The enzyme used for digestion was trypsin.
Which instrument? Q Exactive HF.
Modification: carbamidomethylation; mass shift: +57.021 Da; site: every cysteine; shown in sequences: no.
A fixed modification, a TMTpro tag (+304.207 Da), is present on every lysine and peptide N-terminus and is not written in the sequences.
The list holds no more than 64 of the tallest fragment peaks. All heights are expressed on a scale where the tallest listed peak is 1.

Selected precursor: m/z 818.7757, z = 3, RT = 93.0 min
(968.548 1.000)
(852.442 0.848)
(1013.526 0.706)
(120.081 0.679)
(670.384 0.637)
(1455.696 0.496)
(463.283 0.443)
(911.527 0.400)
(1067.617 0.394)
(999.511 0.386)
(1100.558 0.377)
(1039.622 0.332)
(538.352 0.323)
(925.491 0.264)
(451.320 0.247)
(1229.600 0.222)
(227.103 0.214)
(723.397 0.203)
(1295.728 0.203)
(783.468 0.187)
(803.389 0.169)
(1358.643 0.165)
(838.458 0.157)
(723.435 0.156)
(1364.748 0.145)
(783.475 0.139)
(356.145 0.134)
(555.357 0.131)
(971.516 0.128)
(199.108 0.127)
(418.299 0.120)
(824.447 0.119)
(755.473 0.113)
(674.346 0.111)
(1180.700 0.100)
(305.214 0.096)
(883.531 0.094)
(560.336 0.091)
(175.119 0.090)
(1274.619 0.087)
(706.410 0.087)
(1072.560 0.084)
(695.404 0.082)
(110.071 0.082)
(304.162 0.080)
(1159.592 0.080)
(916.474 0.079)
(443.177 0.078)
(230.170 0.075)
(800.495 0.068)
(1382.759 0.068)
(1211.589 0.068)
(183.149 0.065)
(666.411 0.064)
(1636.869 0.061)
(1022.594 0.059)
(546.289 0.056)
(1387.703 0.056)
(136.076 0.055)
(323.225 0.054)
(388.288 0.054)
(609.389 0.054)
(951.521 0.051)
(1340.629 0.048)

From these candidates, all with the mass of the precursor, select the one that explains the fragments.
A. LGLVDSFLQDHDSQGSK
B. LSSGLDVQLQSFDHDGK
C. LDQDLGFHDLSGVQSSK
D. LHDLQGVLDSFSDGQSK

D, peptide LHDLQGVLDSFSDGQSK. Match counts for b and y ions: 5 for A, 3 for B, 3 for C and 20 for D.

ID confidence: very high
Peak annotations:
110.071  Imm-H
120.081  Imm-F
305.214  tag ion
418.299  b1
451.320  y1
538.352  y2
555.357  b2
666.411  y3
670.384  b3
706.410  y4-NH3
723.435  y4
755.473  a4
783.468  b4
838.458  y5
883.531  a5
911.527  b5
925.491  y6
951.521  b6-NH3
968.548  b6
1039.622  a7
1067.617  b7
1072.560  y7
1159.592  y8
1180.700  b8
1274.619  y9
1295.728  b9
1364.748  b10-H2O
1382.759  b10
1387.703  y10